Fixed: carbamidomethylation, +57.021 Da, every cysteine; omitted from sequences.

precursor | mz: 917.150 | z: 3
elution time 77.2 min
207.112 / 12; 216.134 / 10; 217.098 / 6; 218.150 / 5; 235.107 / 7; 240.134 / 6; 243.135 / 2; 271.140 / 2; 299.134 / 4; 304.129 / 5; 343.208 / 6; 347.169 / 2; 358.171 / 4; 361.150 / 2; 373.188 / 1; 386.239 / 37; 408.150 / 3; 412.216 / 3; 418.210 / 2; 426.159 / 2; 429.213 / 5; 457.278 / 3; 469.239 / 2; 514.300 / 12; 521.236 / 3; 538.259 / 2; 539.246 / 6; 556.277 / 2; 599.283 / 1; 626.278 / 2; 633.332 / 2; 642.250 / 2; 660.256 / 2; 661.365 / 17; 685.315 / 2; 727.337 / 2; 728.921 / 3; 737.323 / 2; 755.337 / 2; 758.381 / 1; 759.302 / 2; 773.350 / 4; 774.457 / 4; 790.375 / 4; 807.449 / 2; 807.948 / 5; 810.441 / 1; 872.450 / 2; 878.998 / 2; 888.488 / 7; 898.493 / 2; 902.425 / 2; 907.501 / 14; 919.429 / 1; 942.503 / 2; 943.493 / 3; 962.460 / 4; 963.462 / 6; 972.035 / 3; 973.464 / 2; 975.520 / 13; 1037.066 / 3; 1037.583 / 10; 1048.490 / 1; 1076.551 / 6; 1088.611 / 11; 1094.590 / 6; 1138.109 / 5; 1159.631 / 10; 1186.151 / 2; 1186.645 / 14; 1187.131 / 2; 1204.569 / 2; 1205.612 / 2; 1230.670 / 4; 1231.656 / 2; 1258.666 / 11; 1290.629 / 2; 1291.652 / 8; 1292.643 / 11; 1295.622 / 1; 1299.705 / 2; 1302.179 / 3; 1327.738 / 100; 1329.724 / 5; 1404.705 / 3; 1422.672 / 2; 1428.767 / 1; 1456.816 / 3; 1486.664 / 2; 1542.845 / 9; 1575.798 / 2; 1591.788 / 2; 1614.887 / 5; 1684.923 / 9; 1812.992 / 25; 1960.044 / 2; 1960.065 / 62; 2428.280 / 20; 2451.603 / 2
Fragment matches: y2 = 218.150, y4 = 386.239, y5 = 457.278, y6 = 514.300, y7 = 661.365, y8 = 774.457, y9 = 888.488, y10 = 975.520, y11 = 1088.611, y12 = 1159.631, y13 = 1230.670, y14 = 1327.738, y16 = 1542.845, y17(2+) = 807.449, y18 = 1684.923, y20 = 1812.992, y21 = 1960.065, y22(2+) = 1037.066, y25(2+) = 1186.151, y26 = 2428.280, b2 = 235.107, b8 = 790.375, b28(2+) = 1302.179, y20-NH3(2+) = 898.493, y21-NH3(2+) = 972.035, b2-H2O = 217.098, b3-H2O = 304.129, b4-H2O = 361.150, b7-NH3 = 660.256, b8-NH3 = 773.350, b9-H2O = 919.429, b11-NH3 = 1048.490, b15-H2O = 1404.705, a2 = 207.112, internal-SK = 216.134, internal-PAA = 240.134, internal-GAAA = 271.140, internal-PSN = 299.134, internal-FGAA = 347.169, internal-FGAP = 373.188, internal-PSNL = 412.216
Putative IDs:
  FSSGPSNLFGAAASKPAALSNLFGAPAAK 0.99
Chemical formula: C125H193N33O37 | Intensity explained: 68% | Bonds covered: 22 of 28 | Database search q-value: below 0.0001 | Taxon: Sordaria macrospora | Neutral mass: 2748.428 Da | Stretches of unproven order: F1-S2, P5-N7, G10-A11, S14-K15, P26-A27

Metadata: Sample from Sordaria macrospora. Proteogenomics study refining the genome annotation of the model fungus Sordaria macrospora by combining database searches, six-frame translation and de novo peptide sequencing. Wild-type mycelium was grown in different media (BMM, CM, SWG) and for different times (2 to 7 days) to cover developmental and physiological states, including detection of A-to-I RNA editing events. Enzymatic digestion was performed using trypsin.